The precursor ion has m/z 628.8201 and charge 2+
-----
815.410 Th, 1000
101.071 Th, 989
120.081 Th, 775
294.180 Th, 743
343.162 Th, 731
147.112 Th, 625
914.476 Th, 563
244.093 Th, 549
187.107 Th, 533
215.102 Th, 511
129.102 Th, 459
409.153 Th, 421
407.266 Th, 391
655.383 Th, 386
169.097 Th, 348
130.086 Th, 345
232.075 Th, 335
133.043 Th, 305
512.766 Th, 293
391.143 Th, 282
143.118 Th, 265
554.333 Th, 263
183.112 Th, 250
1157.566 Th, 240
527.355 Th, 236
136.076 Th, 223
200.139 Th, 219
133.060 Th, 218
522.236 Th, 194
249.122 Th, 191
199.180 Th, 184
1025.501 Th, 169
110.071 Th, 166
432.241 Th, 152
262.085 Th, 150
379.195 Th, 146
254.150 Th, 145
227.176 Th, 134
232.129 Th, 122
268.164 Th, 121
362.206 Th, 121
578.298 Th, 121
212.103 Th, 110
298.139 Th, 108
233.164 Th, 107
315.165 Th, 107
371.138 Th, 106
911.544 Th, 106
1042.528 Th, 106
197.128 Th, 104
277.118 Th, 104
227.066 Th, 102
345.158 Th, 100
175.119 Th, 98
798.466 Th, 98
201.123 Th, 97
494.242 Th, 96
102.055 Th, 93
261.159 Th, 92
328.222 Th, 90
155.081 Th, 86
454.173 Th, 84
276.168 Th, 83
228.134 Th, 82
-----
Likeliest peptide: VDQVC[Carbamidomethyl]TFLFK (99%)
PTMs: carbamidomethylation on C5
Monoisotopic mass: 1255.6271 Da
Matched intensity: 72%
Bonds covered: 9 of 9
Source protein: E3 ubiquitin-protein ligase RNF113A (RNF113A, O15541)
Position in protein: 11-20
Taxon: Homo sapiens
Measured neutral mass: 1255.626 Da
Fragment ions:
  101.071 imm Q
  120.081 imm F
  129.102 y1-H2O
  130.086 y1-NH3
  133.043 imm C(cam)
  147.112 y1
  187.107 a2
  200.139 internal QV-CO
  215.102 b2
  228.134 internal QV
  233.164 internal FL-CO
  244.093 internal DQ
  249.122 internal TF
  261.159 internal FL
  262.085 internal C[Carbamidomethyl]T
  276.168 y2-H2O
  294.180 y2
  315.165 a3
  343.162 b3
  362.206 internal TFL
  391.143 internal C[Carbamidomethyl]TF-H2O
  407.266 y3
  409.153 internal C[Carbamidomethyl]TF
  512.766 y8-H2O²⁺
  522.236 internal C[Carbamidomethyl]TFL
  554.333 y4
  655.383 y5
  815.410 y6
  914.476 y7
  1025.501 y8-NH3
  1042.528 y8
  1157.566 y9

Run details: The biological material was derived from Homo sapiens. Sample conditions: run type: fraction series; strain: MHCC97H; material: cells; health: hepatocellular carcinoma; method: Q Exactive, data-dependent LC-MS/MS. The experiment used HCD for fragmentation.